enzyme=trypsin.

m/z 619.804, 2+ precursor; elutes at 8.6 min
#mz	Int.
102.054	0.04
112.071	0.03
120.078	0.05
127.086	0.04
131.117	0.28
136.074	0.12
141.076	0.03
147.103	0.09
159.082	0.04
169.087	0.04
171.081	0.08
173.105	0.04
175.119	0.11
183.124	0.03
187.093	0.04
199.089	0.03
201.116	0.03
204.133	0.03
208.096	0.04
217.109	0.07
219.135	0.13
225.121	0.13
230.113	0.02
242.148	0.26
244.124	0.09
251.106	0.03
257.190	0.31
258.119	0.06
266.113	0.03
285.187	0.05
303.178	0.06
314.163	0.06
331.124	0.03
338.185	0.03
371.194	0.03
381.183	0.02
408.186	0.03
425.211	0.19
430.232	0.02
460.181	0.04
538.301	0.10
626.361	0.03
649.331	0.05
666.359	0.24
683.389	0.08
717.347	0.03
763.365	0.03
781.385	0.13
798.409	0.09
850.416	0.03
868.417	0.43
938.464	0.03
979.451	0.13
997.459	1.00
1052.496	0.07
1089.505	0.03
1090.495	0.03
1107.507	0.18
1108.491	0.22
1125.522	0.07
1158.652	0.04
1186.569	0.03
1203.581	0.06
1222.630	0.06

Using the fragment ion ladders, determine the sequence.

A precursor at m/z 619.804 with charge 2+ means a neutral mass of 1237.593 Da.

y ladder (C-terminus first), start = water + proton (19.018):
y1 175.119: +156.101 = R
y2 338.185: +163.066 = Y
y3 425.211: +87.026 = S
y4 538.301: +113.090 = L/I
y5 666.359: +128.058 = Q
y6 781.385: +115.026 = D
y7 868.417: +87.032 = S
y8 997.459: +129.042 = E
y9 1125.522: +128.063 = Q
Remainder from the last y ion to MH+: 113.08 = L/I

b series, read from the N-terminus, beginning at a proton (1.007):
b2 242.148: +241.141 = a gap that may be L/I + Q (this step gives no order)
b3 371.194: +129.046 = E

matched_peptide = LQESDQISYR; calculated_mass = 1237.594 Da. The steps do not tell L from I, so the letters chosen there are not shown by the ladders.

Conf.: very strong
Peak labels: 175.119 y1, 338.185 y2, 425.211 y3, 538.301 y4, 666.359 y5, 781.385 y6, 868.417 y7, 997.459 y8, 1125.522 y9, 242.148 b2, 371.194 b3, 408.186 y3-NH3, 649.331 y5-NH3, 763.365 y6-H2O, 850.416 y7-H2O, 979.451 y8-H2O, 1107.507 y9-H2O, 1108.491 y9-NH3, 225.121 b2-NH3, 331.124 SDQ internal, 136.074 imm(Y)